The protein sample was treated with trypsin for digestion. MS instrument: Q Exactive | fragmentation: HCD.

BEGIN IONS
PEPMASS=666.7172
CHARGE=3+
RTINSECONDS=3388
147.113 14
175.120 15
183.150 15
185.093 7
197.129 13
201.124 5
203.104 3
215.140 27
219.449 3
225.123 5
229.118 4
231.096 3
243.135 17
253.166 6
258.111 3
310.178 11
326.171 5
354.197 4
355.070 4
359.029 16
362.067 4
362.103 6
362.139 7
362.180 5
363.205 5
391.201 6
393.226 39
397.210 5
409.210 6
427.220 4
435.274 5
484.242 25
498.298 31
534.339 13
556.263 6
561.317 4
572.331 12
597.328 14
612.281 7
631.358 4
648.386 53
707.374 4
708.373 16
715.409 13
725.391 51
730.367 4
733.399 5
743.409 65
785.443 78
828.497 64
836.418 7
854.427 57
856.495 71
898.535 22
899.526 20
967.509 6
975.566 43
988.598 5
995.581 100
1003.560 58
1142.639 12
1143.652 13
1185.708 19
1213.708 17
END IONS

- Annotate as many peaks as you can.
  175.120 [y1]; 201.124 [internal SI]; 215.140 [internal IE-CO]; 225.123 [internal IE-H2O]; 243.135 [internal IE]; 253.166 [b2-NH3]; 363.205 [b7-H2O++]; 393.226 [y6++]; 435.274 [y3]; 498.298 [y8++]; 534.339 [y4]; 561.317 [internal PIHNV]; 631.358 [y5-NH3]; 648.386 [y5]; 715.409 [y12++]; 725.391 [b7-H2O]; 743.409 [b7]; 785.443 [y6]; 828.497 [a8]; 856.495 [b8]; 898.535 [y7]; 975.566 [a9]; 995.581 [y8]; 1003.560 [b9]; 1142.639 [y9]; 1143.652 [y9 iso1]; 1185.708 [a11]; 1213.708 [b11]

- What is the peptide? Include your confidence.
  IRIEGSSIFPIHNVFIR
Estimated confidence: 99%